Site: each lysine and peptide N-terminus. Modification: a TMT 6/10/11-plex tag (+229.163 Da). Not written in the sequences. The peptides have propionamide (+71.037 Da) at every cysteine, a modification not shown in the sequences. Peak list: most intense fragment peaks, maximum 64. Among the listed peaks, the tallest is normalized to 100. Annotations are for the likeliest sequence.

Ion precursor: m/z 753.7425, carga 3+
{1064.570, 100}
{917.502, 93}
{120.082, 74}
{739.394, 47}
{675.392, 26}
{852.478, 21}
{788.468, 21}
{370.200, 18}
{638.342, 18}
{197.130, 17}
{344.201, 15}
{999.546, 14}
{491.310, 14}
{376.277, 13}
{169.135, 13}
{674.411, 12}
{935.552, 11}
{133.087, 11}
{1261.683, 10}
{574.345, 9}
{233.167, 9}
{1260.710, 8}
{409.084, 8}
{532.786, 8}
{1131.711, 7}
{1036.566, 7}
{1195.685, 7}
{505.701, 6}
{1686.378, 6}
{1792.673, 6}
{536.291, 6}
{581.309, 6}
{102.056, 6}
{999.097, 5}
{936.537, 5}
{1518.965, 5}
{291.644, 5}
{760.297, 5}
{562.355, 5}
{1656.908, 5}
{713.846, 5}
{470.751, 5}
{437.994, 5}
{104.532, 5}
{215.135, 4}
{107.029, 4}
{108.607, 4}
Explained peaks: 1064.570 = b6; 917.502 = b5; 120.082 = immonium F; 739.394 = y4; 675.392 = y4-CH4SO; 852.478 = y5; 370.200 = y4²⁺; 638.342 = y3; 197.130 = internal PV; 344.201 = internal FPV; 999.546 = y6; 491.310 = y2; 376.277 = y1; 169.135 = internal PV-CO; 674.411 = b3; 935.552 = y6-CH4SO; 574.345 = y3-CH4SO; 102.056 = immonium E
Call: W(diox)LLNEFPVFITM(ox)DK
Confidence: 0.85
PTMs: dioxidation on W1 and oxidation on M12; Calculated mass: 2258.2063 Da; Precursor mass error: -0.3 ppm; Explained intensity: 73%; Bonds covered: 9 of 13; Protein: Contactin-1 (Cntn1, P12960); Protein positions: 172-185; Taxon: Mus musculus; Precursor neutral mass: 2258.206 Da

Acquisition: The sample was taken from Mus musculus. Experimental condition: material: brain myelin; mixed conditions: wild type and FA2H knockout at 6, 13 and 17 months. enzyme=trypsin. MS/MS acquired on LTQ Orbitrap Velos. Multiply charged fragments may be listed at their singly charged m/z, since the data were charge-deconvoluted.